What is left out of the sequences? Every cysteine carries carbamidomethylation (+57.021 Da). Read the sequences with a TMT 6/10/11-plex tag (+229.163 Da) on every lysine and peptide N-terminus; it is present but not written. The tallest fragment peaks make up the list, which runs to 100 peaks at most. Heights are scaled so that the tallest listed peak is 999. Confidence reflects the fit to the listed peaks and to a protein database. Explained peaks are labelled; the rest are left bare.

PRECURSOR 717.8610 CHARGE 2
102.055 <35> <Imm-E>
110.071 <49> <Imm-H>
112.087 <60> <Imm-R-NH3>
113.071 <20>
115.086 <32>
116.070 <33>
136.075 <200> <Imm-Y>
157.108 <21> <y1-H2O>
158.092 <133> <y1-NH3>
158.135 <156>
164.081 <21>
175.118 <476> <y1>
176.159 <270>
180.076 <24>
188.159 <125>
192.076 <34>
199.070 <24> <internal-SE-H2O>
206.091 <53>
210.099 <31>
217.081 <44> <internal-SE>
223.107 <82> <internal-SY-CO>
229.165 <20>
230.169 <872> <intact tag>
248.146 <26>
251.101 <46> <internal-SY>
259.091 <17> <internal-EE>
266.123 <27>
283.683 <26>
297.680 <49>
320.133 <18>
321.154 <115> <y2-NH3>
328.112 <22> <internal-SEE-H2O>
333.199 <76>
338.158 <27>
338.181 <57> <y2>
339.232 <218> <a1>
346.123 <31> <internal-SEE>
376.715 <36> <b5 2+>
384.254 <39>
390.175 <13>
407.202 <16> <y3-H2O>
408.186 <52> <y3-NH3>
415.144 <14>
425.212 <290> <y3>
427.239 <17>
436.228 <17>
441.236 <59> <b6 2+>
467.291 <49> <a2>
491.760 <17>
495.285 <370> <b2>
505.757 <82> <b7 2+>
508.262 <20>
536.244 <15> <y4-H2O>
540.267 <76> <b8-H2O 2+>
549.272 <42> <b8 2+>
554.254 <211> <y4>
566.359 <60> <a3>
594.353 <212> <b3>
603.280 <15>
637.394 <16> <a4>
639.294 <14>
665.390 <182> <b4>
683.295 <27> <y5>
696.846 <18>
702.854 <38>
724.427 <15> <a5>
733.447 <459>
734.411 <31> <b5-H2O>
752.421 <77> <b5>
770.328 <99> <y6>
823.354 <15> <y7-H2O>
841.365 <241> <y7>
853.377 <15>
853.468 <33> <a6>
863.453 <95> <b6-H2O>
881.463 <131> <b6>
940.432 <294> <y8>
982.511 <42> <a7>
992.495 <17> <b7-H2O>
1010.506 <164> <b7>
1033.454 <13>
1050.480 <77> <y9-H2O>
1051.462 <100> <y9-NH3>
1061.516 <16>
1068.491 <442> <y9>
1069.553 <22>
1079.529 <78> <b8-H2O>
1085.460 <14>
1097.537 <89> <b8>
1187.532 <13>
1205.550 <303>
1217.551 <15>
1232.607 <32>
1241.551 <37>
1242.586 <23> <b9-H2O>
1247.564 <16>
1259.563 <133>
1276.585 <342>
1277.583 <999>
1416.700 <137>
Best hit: HQVASEESYR
Confidence: 99%
Also possible: none
Modifications: only the fixed ones; Matched intensity: 62%; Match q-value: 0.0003; Source protein: Spectrin beta chain (NEMVEDRAFT_v1g165235, A7S1C0); Residues: 1275-1284; Observed mass: 1433.707 Da; Residues whose order the peaks leave open: none

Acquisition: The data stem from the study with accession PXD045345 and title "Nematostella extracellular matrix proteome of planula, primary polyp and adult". The sample derives from Nematostella vectensis. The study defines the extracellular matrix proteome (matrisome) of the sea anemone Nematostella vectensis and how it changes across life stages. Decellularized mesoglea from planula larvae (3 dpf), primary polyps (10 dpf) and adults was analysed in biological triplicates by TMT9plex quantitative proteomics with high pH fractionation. The protease here was trypsin. Instrument of acquisition: Q Exactive.